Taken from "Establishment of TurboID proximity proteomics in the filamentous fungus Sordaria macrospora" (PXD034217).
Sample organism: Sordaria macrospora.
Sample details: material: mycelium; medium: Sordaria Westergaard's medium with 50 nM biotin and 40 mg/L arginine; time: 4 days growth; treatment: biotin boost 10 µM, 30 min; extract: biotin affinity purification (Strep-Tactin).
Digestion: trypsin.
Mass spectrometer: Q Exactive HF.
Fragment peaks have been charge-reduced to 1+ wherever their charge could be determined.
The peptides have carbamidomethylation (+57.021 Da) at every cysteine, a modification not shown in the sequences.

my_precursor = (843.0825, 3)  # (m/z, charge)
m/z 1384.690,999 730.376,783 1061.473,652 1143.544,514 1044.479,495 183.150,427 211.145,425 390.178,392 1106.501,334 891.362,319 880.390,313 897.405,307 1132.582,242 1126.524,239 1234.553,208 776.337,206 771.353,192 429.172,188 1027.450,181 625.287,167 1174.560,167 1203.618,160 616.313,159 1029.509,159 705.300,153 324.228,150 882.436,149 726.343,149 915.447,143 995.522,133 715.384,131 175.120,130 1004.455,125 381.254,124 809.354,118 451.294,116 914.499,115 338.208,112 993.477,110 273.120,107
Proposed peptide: ANQDPVTGNFVPLLGIDAWEHAY
How sure: 0.99
Mods: none
Chemical formula: C116H167N29O35
Calculated mass: 2526.2179 Da
Mass error: +3.1 ppm
Matched intensity: 66%
Backbone bonds with an ion: 13 of 22
Fragment ions: internal PL-CO (183.150) | internal PL (211.145) | internal TGN (273.120) | internal PLL (324.228) | y3+ (390.178) | b4+ (429.172) | internal PVTGNF (616.313) | b6+ (625.287) | y5+ (705.300) | b7+ (726.343) | y6+ (776.337) | b9-NH3+ (880.390) | y7+ (891.362) | b9+ (897.405) | y8+ (1004.455) | b10-NH3+ (1027.450) | b10+ (1044.479) | y9+ (1061.473) | b11-NH3+ (1126.524) | b11+ (1143.544) | y10+ (1174.560) | y12+ (1384.690)